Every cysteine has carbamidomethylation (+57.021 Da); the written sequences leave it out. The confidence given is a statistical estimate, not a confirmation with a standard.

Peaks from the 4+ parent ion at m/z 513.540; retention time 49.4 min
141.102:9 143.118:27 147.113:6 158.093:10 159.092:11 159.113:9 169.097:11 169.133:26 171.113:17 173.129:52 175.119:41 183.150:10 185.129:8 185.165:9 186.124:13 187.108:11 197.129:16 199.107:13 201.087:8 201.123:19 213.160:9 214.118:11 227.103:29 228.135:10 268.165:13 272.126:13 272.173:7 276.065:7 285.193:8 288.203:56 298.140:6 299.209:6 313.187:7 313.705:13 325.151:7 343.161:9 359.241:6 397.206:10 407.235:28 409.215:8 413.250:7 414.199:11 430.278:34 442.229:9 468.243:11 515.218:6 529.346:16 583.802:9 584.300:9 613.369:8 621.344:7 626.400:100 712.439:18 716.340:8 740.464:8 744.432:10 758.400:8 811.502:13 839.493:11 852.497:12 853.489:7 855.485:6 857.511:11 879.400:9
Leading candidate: SIGKVGAVVLDCPEPVALAR (0.99)
Mods: only the fixed ones
Formula: C90H155N25O27S
Intensity explained: 41%
Bond coverage: 10 of 19
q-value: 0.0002
Residues whose order the peaks leave open: S1-I2, G3-A7, L10-C12, P13-E14, L18-A19
Interpreted peaks: 158.093: y(1)-NH3 | 173.129: a(2) | 175.119: y(1) | 201.123: b(2) | 228.135: internal VGA | 268.165: internal PVA | 285.193: internal GKV | 299.209: internal IGK | 313.705: y(6) 2+ | 359.241: y(3) | 413.250: y(4)-NH3 | 430.278: y(4) | 529.346: y(5) | 613.369: b(7) | 626.400: y(6) | 712.439: b(8) | 811.502: b(9) | 852.497: y(8)

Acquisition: Organism(s): Streptomyces peucetius subsp. caesius. Proteins were subjected to digestion with trypsin. Setup: Q Exactive HF, HCD.